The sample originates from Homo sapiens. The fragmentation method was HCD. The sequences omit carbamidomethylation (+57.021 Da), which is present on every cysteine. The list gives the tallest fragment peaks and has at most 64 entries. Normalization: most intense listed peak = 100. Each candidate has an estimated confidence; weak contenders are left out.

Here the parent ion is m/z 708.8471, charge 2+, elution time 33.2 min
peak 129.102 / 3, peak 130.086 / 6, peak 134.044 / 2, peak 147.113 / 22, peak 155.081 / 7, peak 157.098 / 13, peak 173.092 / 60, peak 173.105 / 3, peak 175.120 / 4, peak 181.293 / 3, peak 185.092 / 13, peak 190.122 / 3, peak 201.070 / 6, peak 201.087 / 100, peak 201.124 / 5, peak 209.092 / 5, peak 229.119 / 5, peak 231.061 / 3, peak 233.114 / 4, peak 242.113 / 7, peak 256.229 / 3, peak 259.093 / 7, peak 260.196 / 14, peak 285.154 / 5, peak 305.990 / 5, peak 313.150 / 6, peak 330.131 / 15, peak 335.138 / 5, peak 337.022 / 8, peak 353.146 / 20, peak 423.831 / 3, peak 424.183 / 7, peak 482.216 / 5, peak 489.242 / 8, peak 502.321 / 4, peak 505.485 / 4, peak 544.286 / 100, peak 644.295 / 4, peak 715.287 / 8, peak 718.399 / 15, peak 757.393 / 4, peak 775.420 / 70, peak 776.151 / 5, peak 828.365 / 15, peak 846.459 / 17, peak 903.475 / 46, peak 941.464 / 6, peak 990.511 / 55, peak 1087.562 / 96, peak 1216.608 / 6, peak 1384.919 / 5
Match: AEEPSGAGSEELIK (prob. 0.99)
Elemental formula: C59H97N15O25
Monoisotopic mass: 1415.6780 Da
Error: +1.2 ppm
Explained intensity: 80%
Observed mass: 1415.680 Da
Stretches of unproven order: A1-E2, S9-E10, E11-L12
Assignments:
147.113 y1 +K
260.196 y2 +I
502.321 y4 +EL
718.399 y6 +SE
775.420 y7 +G
846.459 y8 +A
903.475 y9 +G
990.511 y10 +S
1087.562 y11 +P
544.286 y11^2+
1216.608 y12 +E
201.087 b2 +AE
330.131 b3 +E
129.102 y1-H2O
130.086 y1-NH3
173.092 a2
157.098 int PS-CO
185.092 int PS
242.113 int PSG
259.093 int EE
313.150 int PSGA